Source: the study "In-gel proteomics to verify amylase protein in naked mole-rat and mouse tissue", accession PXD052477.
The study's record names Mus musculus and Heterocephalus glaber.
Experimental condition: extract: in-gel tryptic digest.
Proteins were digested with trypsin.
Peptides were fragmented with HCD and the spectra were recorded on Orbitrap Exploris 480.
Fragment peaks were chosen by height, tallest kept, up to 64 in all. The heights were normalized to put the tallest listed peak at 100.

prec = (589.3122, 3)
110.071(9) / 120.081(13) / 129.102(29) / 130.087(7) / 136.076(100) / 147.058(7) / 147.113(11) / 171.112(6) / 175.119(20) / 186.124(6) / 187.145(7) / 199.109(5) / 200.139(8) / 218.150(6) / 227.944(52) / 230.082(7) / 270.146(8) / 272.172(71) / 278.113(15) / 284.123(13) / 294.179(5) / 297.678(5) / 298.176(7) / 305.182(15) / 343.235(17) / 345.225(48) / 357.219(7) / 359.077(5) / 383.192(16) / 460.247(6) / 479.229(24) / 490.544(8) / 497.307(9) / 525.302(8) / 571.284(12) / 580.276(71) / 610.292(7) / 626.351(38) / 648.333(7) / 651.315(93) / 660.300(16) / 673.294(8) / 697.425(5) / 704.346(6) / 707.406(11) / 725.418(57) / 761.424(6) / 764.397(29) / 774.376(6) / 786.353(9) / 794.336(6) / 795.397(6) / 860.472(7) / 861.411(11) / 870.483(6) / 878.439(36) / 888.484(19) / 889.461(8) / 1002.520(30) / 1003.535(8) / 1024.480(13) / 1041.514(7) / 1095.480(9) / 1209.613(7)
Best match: KLTPGEVYNLATC(+71.04)SAK
Assignment confidence: probable, 90%
Mods: propionamide on C13
Chemical formula: C77H128N20O25S
Monoisotopic mass: 1764.9080 Da
Precursor mass error: +3.8 ppm
Matched intensity: 63%
Measured neutral mass: 1764.915 Da
Stretches of unproven order: K1-T3, P4-G5
Fragment annotation:
mz,ion
147.113,y1
218.150,y2
305.182,y3
479.229,y4
580.276,y5
651.315,y6
764.397,y7
878.439,y8
1041.514,y9
343.235,b3
497.307,b5
626.351,b6
725.418,b7
888.484,b8
1002.520,b9
129.102,y1-H2O
130.087,y1-NH3
200.139,y2-H2O
861.411,y8-NH3
1024.480,y9-NH3
707.406,b7-H2O
697.425,a7
171.112,internal TP-CO
199.109,internal TP
278.113,internal YN
284.123,internal PGE
383.192,internal PGEV
660.300,internal PGEVYN
136.076,imm Y